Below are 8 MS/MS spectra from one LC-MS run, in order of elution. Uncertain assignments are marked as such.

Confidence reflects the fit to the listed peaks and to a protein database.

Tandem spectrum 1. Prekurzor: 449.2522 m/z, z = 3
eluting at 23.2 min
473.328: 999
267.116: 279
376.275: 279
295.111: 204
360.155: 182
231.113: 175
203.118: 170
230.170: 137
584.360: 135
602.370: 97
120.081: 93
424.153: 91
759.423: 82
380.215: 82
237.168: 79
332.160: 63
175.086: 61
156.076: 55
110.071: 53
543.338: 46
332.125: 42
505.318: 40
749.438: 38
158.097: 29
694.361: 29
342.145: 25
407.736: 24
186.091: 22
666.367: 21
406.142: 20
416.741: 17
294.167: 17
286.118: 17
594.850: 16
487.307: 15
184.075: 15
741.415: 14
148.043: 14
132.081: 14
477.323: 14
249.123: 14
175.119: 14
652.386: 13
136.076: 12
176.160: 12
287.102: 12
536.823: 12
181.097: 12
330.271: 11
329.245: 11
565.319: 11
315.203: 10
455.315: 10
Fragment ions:
  376.28 y1
  230.17 cleaved tag
  120.08 imm(F)
  110.07 imm(H)
  505.32 y2
  694.36 b6
  666.37 a6
  294.17 b2
  487.31 y2-H2O
  652.39 y3
  565.32 b5
Best hit: RHLTGEFEK(tmt)
P(correct): 0.80

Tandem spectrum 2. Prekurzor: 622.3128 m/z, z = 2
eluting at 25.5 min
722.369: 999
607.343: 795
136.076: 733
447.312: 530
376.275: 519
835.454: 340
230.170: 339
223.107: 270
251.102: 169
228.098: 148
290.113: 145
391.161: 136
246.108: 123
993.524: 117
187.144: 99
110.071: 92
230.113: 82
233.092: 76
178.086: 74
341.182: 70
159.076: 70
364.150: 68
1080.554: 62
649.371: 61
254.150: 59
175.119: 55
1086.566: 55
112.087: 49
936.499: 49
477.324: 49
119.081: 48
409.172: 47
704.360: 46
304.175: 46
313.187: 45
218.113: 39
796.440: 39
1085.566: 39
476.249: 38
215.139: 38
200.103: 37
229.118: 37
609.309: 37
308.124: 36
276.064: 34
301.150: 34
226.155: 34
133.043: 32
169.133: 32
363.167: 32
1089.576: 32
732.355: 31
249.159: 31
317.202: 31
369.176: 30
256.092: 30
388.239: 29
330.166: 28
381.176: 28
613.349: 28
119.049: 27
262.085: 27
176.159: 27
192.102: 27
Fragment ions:
  722.37 y4
  607.34 y3
  136.08 imm(Y)
  447.31 y2
  376.28 y1
  835.45 y5
  230.17 cleaved tag
  223.11 a2
  251.10 b2
  228.10 internal SGT-H2O
  290.11 b3-H2O
  391.16 b4-H2O
  246.11 internal SGT
  993.52 y7
  187.14 internal TL-CO
  233.09 b2-H2O
  159.08 internal GT
  1080.55 y8
  936.50 y6
  409.17 b4
  704.36 y4-H2O
  215.14 internal TL
  229.12 internal LD
  308.12 b3
  276.06 internal DC(cam)
  133.04 imm(C(cam))
  330.17 internal TLD
  381.18 a4
Best hit: YSGTLDC(cam)AK(tmt)
P(correct): 0.99
Molecular formula: C50[13C]4H87N12[15N]O18S
Precursor mass error: -0.5 ppm
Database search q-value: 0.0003

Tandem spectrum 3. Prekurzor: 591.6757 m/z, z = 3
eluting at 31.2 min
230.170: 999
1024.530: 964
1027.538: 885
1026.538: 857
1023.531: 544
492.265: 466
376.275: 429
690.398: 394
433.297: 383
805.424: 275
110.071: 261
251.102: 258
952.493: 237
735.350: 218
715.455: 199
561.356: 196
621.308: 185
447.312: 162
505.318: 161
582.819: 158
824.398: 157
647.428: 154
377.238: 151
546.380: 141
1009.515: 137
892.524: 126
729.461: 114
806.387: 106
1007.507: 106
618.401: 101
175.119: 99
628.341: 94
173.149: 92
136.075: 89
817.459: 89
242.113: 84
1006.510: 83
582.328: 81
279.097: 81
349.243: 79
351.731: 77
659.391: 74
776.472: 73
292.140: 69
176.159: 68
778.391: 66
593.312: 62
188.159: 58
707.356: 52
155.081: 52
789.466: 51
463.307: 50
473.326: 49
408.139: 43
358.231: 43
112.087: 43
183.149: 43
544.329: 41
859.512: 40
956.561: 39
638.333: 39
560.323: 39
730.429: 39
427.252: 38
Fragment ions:
  230.17 cleaved tag
  376.28 y1
  715.46 y4
  505.32 y2
  618.40 y3
  817.46 b6
  659.39 b4
  789.47 a6
  358.23 y4++
  859.51 y6
  956.56 y7
  730.43 b5
Best hit: VSK(tmt)DASPGSPLEK(tmt)
P(correct): 0.90
Molecular formula: C72[13C]8H135N17[15N]2O25
Precursor mass error: -1.9 ppm
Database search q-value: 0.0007

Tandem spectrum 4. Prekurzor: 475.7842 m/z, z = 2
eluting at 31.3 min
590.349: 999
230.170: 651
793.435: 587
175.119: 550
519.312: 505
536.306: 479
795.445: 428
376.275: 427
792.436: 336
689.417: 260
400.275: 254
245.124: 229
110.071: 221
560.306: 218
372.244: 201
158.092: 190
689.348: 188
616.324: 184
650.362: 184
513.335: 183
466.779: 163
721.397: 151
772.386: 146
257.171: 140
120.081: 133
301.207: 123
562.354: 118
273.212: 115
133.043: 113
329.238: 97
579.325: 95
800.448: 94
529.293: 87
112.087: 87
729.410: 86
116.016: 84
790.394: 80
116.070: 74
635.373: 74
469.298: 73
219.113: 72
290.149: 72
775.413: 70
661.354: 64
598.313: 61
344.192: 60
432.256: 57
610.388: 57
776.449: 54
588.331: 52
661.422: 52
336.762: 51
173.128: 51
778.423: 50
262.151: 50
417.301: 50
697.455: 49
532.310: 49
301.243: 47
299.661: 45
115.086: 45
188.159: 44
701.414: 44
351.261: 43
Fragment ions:
  590.35 b4
  230.17 cleaved tag
  175.12 y1
  519.31 b3
  689.42 b5
  245.12 y2-NH3
  372.24 b2
  158.09 y1-NH3
  650.36 y6
  466.78 p-H2O++
  120.08 imm(F)
  301.21 b1
  562.35 a4
  273.21 a1
  579.33 y5
  112.09 imm(R-NH3)
  290.15 internal AFA
  344.19 y3-NH3
  432.26 y4
  776.45 b6
  661.42 a5
  262.15 y2
Best hit: (tmt)-AAFAVSR
P(correct): 0.99
Molecular formula: C40[13C]4H72N11[15N]O11
Precursor mass error: -1.0 ppm
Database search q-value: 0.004

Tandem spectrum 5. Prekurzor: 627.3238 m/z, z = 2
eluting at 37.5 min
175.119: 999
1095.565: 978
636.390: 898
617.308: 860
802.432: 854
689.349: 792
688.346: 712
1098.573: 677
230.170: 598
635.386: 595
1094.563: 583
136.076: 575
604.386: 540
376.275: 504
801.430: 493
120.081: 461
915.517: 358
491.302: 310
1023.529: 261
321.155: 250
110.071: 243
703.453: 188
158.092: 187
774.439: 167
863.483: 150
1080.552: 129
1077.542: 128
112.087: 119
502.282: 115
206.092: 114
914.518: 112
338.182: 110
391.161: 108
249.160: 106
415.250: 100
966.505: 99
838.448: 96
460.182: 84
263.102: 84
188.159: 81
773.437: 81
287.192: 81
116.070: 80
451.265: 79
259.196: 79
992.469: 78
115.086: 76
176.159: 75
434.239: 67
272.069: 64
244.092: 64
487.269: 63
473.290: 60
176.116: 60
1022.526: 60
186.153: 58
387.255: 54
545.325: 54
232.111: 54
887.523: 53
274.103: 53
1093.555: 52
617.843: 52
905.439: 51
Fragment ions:
  230.17 cleaved tag
  604.39 y3
  376.28 y1
  120.08 imm(F)
  491.30 y2
  703.45 y4
  863.48 y5
  391.16 b3
  263.10 b2
  487.27 y6-H2O++
  473.29 y2-H2O
Best hit: FDQC(cam)VLDK(tmt)
P(correct): 0.99
Molecular formula: C52[13C]4H89N12[15N]O17S
Precursor mass error: +0.5 ppm
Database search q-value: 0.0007

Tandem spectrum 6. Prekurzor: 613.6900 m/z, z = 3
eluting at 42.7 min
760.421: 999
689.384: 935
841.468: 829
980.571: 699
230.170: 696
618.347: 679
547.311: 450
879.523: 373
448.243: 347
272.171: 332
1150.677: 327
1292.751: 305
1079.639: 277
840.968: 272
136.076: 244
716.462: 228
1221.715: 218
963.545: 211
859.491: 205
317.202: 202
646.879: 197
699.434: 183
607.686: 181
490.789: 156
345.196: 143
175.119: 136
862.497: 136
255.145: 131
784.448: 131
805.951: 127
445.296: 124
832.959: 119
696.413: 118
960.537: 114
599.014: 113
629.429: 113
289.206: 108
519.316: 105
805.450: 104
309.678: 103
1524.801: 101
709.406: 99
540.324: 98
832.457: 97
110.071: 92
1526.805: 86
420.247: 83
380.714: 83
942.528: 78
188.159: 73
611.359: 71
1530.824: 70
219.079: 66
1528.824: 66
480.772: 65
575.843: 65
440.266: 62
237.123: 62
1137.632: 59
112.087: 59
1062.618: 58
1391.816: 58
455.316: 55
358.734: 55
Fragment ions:
  760.42 b6
  689.38 b5
  980.57 y6
  230.17 cleaved tag
  618.35 b4
  547.31 b3
  879.52 y5
  448.24 b2
  272.17 y2
  1150.68 y8
  1292.75 y10
  1079.64 y7
  136.08 imm(Y)
  716.46 y4
  1221.72 y9
  963.55 y6-NH3
  859.49 b7
  317.20 b1
  646.88 y10++
  699.43 y4-NH3
  607.69 p-H2O+++
  490.79 y6++
  175.12 y1
  862.50 y5-NH3
  255.15 y2-NH3
  784.45 b11++
  445.30 internal SK(tmt)
  696.41 y11++
  960.54 b8
  629.43 y3
  289.21 a1
  519.32 a3
  709.41 internal TYSK(tmt)
  540.32 y7++
  420.25 a2
  942.53 b8-H2O
  611.36 y9++
  575.84 y8++
  440.27 y5++
  112.09 imm(R-NH3)
  1062.62 y7-NH3
  1391.82 y11
  455.32 internal K(tmt)P
  358.73 y4++
Best hit: (tmt)-SMVAAAVTYSK(tmt)PR
P(correct): 0.99
Molecular formula: C76[13C]8H141N19[15N]2O22S
Precursor mass error: -0.4 ppm
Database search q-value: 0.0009

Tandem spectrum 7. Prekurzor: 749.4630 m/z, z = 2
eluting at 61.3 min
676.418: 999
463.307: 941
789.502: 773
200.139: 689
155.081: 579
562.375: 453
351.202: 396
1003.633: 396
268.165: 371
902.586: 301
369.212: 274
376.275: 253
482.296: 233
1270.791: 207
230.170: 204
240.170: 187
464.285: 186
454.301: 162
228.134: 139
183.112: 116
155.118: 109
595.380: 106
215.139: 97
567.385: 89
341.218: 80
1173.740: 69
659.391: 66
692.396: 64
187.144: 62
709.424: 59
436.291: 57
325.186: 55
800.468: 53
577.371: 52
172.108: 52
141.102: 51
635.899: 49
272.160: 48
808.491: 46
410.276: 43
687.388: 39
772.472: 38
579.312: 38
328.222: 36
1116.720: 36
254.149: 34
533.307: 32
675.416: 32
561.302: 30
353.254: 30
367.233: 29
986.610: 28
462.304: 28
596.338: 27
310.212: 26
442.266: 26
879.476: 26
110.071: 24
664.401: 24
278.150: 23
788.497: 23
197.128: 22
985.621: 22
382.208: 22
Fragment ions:
  676.42 y4
  463.31 y2
  789.50 y5
  200.14 a2
  155.08 internal PG
  562.38 y3
  1003.63 y7
  268.17 internal IPG
  902.59 y6
  369.21 internal PGIT
  376.28 y1
  482.30 internal PGITL
  1270.79 y10
  230.17 cleaved tag
  228.13 b2
  595.38 internal PGITLL
  215.14 internal IT
  341.22 internal LLN
  1173.74 y9
  659.39 y4-NH3
  692.40 b7-NH3
  187.14 internal IT-CO
  709.42 b7
  325.19 b3
  635.90 y10++
  272.16 internal GIT
  772.47 y5-NH3
  579.31 b6-NH3
  328.22 internal ITL
  1116.72 y8
  254.15 internal GIT-H2O
  986.61 y7-NH3
  596.34 b6
  310.21 internal ITL-H2O
  442.27 internal TLLN
  197.13 internal IT-H2O
  985.62 y7-H2O
  382.21 b4
Best hit: NIPGITLLNVSK(tmt)
P(correct): 0.99
Molecular formula: C65[13C]4H121N16[15N]O19
Precursor mass error: -1.0 ppm
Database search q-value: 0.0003

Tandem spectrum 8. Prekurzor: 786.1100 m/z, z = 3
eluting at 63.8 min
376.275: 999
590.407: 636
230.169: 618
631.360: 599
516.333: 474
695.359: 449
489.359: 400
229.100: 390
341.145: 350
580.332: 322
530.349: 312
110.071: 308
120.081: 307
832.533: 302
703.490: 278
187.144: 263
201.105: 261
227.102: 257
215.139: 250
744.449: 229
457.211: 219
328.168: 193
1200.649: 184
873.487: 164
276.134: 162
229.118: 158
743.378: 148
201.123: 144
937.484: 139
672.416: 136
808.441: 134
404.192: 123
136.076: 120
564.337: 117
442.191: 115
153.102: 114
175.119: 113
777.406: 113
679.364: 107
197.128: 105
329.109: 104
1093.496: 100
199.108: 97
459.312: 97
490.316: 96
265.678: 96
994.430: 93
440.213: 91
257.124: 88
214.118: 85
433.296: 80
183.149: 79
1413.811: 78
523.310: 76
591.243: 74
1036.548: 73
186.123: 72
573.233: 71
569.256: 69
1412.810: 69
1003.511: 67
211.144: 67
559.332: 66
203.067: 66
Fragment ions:
  376.28 y1
  590.41 y3
  230.17 cleaved tag
  489.36 y2
  341.15 internal PEN
  832.53 y5
  703.49 y4
  187.14 a2
  215.14 b2
  197.13 b2-H2O
  440.21 internal PENV
  569.26 internal PENVE
Best hit: TILSNQTVDIPENVEITLK(tmt)
P(correct): 0.90
Molecular formula: C101[13C]4H179N24[15N]O35
Precursor mass error: -0.8 ppm
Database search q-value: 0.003

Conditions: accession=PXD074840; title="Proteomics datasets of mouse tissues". The sample was obtained from Mus musculus. The sample: strain: C57BL/6N; sex: male and female mixed in TMT set. Enzyme: trypsin. Spectra were acquired by HCD fragmentation; the instrument was Orbitrap Exploris 240.